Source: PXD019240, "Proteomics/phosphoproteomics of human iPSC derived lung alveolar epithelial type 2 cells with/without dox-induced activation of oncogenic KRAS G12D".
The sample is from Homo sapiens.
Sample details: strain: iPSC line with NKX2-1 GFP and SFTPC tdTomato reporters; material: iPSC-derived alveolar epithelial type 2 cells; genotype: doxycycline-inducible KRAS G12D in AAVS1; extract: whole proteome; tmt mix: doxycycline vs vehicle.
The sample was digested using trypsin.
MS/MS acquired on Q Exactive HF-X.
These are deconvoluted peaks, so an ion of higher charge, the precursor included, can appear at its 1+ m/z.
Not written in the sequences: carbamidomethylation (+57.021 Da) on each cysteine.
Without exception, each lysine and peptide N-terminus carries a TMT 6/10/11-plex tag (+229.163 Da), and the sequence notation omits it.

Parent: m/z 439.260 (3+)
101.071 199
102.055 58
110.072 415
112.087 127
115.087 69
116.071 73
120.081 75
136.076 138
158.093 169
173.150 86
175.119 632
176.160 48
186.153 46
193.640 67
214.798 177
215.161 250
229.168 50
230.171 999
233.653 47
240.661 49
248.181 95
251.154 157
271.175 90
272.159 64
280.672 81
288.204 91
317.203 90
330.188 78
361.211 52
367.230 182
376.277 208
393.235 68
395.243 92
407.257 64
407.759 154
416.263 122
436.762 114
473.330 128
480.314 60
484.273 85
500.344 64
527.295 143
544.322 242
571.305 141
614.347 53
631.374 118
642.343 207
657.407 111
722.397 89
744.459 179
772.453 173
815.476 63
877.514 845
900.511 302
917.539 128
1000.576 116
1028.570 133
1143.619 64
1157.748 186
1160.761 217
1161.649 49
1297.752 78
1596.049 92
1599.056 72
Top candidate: RDSALQQLR (99%)
PTMs: only the fixed ones
Chemical formula: C52[13C]4H99N18[15N]O17
Bonds covered: 7 of 8
Source protein: Centrosomal protein of 85 kDa (CEP85, Q6P2H3)
Position in protein: 621-629
Order not fixed by the main ion series: S3-A4
Peaks accounted for: imm Q 101.071 | imm R-NH3 112.087 | y1-NH3 158.093 | y1 175.119 | b1²⁺ 193.640 | cleaved tag 230.171 | b2²⁺ 251.154 | y2-NH3 271.175 | internal SAL 272.159 | y2 288.204 | b4²⁺ 330.188 | y3 416.263 | b2-NH3 484.273 | y4-NH3 527.295 | y4 544.322 | b3-NH3 571.305 | b4-NH3 642.343 | y5 657.407 | a5 744.459 | b5 772.453 | y7 815.476 | b6 900.511 | a7 1000.576 | b7 1028.570